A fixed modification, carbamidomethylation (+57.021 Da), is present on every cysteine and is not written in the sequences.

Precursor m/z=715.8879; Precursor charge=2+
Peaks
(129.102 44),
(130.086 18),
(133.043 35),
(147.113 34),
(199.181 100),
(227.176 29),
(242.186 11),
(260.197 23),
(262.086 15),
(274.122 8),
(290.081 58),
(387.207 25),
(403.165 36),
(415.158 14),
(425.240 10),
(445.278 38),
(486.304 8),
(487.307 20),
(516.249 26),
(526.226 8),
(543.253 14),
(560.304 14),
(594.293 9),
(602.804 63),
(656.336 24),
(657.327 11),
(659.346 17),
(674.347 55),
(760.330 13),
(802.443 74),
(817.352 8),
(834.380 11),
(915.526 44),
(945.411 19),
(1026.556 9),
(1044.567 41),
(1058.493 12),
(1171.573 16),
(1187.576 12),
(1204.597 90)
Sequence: LICEIKNDGQIK
Reliability: 99%
Molecular formula: C61H107N17O20S | Calculated monoisotopic mass: 1429.7599 Da | Share of listed intensity explained: 89% | Precursor neutral mass: 1429.761 Da | Order not fixed by the main ion series: G9-Q10
Peak identities: 147.113 y1 | 260.197 y2 | 445.278 y4 | 560.304 y5 | 674.347 y6 | 802.443 y7 | 915.526 y8 | 1044.567 y9 | 1204.597 y10 | 602.804 y10^2 | 659.346 y11^2 | 227.176 b2 | 387.207 b3 | 516.249 b4 | 1171.573 b10 | 129.102 y1-H2O | 130.086 y1-NH3 | 242.186 y2-H2O | 656.336 y6-H2O | 657.327 y6-NH3 | 1026.556 y9-H2O | 1187.576 y10-NH3 | 594.293 y10-NH3^2 | 199.181 a2 | 262.086 internal-CE-CO | 274.122 internal-IC | 290.081 internal-CE | 403.165 internal-ICE | 415.158 internal-NDGQ | 133.043 imm(C(cam))

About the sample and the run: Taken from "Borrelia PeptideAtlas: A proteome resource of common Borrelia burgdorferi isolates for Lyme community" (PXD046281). Organism(s): Borreliella burgdorferi. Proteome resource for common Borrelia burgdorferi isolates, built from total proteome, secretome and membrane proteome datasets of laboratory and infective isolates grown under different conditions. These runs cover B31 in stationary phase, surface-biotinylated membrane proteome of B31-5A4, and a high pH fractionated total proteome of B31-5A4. Sample details: run type: fraction series; strain: B31-5A4; extract: total proteome, high pH reversed-phase fractionation; fraction: fraction 1.